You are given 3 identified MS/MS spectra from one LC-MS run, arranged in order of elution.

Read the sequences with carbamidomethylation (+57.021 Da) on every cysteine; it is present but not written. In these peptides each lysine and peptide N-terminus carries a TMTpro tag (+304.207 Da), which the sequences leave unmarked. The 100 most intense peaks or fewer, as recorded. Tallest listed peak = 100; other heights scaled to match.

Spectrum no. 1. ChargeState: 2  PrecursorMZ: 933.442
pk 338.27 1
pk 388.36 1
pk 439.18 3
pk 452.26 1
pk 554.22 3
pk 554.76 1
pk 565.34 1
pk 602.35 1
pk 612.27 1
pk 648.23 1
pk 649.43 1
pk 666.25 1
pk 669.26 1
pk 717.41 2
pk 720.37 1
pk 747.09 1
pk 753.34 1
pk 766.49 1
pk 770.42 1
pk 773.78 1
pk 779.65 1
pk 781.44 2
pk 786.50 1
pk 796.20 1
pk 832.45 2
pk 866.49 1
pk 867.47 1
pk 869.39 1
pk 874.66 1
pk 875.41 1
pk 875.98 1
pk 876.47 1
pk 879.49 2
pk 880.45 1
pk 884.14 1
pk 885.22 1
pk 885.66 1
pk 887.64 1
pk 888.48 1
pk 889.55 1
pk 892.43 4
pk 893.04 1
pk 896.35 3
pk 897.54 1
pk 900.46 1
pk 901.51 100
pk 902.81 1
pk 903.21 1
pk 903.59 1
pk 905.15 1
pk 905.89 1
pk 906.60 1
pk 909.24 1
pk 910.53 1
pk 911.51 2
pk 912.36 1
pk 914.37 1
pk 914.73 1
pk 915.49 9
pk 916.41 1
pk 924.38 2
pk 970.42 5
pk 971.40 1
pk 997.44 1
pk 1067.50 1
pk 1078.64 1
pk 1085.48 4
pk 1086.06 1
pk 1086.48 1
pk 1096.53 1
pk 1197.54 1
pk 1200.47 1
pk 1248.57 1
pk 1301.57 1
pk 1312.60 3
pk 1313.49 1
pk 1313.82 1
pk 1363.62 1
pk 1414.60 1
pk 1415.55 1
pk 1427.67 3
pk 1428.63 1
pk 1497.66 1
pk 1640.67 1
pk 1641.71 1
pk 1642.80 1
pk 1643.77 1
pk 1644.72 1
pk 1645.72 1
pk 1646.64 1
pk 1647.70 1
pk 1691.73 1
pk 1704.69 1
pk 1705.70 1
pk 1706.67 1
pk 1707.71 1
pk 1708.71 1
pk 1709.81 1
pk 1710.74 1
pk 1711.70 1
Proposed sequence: M[Oxidation]LTDDTVTDDTYR (fairly high, 90%)
What each peak is: 439.18 is y3 | 554.22 is y4 | 781.44 is b4 | 879.49 is b5-NH3 | 880.45 is b5-NH3 M+1 | 896.35 is b5 | 897.54 is b5 M+1 | 924.38 is precursor-H2O(2+) | 970.42 is y8 | 971.40 is y8 M+1 | 1085.48 is y9 | 1312.60 is b9 | 1313.49 is b9 M+1 | 1427.67 is b10 | 1428.63 is b10 M+1

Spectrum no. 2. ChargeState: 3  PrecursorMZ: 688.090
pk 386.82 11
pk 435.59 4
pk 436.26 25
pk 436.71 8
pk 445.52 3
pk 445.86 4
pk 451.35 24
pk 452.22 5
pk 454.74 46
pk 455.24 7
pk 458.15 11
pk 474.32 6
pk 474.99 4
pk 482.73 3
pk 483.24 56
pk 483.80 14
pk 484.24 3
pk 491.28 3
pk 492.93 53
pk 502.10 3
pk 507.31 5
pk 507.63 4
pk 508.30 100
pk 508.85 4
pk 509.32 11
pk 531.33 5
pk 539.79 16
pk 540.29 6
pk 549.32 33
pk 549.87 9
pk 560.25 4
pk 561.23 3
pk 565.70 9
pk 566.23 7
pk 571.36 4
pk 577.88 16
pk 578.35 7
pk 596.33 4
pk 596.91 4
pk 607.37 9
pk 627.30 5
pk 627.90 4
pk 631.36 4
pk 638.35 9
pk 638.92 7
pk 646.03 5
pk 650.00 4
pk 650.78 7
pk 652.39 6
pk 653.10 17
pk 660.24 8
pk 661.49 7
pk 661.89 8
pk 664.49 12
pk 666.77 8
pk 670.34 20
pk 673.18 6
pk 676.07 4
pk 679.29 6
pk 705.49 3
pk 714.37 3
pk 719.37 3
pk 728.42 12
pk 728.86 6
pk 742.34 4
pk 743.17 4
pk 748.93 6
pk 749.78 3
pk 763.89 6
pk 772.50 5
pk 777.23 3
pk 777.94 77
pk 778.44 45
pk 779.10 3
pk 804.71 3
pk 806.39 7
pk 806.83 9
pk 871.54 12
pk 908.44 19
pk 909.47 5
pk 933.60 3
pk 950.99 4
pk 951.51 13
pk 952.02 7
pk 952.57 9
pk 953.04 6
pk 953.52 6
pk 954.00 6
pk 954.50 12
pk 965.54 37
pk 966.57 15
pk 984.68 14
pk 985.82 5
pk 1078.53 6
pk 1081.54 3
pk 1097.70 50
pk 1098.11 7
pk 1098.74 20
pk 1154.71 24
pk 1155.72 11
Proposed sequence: SGPLIVLIGPM[Oxidation]GVGK (high, 99%)
What each peak is: 451.35 is y1 | 452.22 is y1 M+1 | 454.74 is y6(2+) | 483.24 is y7(2+) | 492.93 is b7(2+) | 508.30 is y2 | 539.79 is y8(2+) | 549.32 is b8(2+) | 577.88 is b9(2+) | 596.33 is y9(2+) | 607.37 is y3 | 664.49 is y4 | 728.42 is b12(2+) | 772.50 is b5 | 777.94 is b13(2+) | 871.54 is b6 | 908.44 is y6 | 909.47 is y6 M+1 | 965.54 is y7 | 966.57 is y7 M+1 | 984.68 is b7 | 985.82 is b7 M+1 | 1078.53 is y8 | 1097.70 is b8 | 1154.71 is b9 | 1155.72 is b9 M+1

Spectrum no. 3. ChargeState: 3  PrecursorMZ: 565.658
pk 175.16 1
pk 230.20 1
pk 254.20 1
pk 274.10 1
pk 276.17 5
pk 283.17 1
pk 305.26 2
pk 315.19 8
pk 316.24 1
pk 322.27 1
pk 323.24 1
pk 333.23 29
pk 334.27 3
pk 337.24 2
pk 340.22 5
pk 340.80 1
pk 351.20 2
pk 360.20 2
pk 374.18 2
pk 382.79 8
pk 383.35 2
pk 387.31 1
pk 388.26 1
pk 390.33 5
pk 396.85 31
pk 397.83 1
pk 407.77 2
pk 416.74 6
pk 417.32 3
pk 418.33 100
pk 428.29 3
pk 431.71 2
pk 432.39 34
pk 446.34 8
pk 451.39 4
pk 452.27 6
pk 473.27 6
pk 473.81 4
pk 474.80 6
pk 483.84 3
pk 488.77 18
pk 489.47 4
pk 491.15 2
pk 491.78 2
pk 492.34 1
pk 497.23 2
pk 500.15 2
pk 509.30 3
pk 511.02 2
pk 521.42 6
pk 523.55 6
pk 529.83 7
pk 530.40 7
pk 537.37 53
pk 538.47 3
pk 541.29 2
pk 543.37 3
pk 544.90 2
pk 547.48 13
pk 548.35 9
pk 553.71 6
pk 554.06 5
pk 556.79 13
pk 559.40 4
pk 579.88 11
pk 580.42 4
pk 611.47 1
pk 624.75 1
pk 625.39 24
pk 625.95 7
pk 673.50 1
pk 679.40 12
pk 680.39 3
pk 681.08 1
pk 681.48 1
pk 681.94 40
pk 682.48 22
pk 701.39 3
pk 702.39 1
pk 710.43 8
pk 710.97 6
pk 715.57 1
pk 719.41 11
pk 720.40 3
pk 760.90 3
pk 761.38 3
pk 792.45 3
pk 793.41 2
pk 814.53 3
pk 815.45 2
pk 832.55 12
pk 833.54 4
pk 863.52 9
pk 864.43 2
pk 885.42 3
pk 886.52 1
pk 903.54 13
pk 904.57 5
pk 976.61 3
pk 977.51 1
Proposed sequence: LM[Oxidation]NLALCLLGTR (high, 99%)
What each peak is: 276.17 is y2 | 315.19 is y3-H2O | 333.23 is y3 | 360.20 is y6(2+) | 390.33 is a1 | 396.85 is b4(2+) | 416.74 is y7(2+) | 418.33 is b1 | 428.29 is y4-H2O | 432.39 is b5(2+) | 446.34 is y4 | 452.27 is y8(2+) | 488.77 is b6(2+) | 537.37 is a2 | 556.79 is y10-H2O(2+) | 559.40 is y5 | 625.39 is b8(2+) | 679.40 is b3 | 680.39 is b3 M+1 | 681.94 is b9(2+) | 710.43 is b10(2+) | 719.41 is y6 | 720.40 is y6 M+1 | 792.45 is b4 | 793.41 is b4 M+1 | 814.53 is y7-H2O | 815.45 is y7-H2O M+1 | 832.55 is y7 | 833.54 is y7 M+1 | 863.52 is b5 | 864.43 is b5 M+1 | 903.54 is y8 | 904.57 is y8 M+1 | 976.61 is b6 | 977.51 is b6 M+1

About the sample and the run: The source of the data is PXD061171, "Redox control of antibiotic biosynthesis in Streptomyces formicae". organism=Streptomyces formicae. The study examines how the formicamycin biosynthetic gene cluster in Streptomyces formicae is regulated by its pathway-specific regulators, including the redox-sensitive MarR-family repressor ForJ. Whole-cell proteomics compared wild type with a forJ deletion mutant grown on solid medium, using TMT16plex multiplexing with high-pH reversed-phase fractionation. Experimental condition: material: whole-cell biomass; medium: SFM agar; time: 5 days growth. Peptides were produced with trypsin as the protease. Recorded with CID fragmentation (instrument: Orbitrap Eclipse). Fragment tolerance: 0.5 m/z.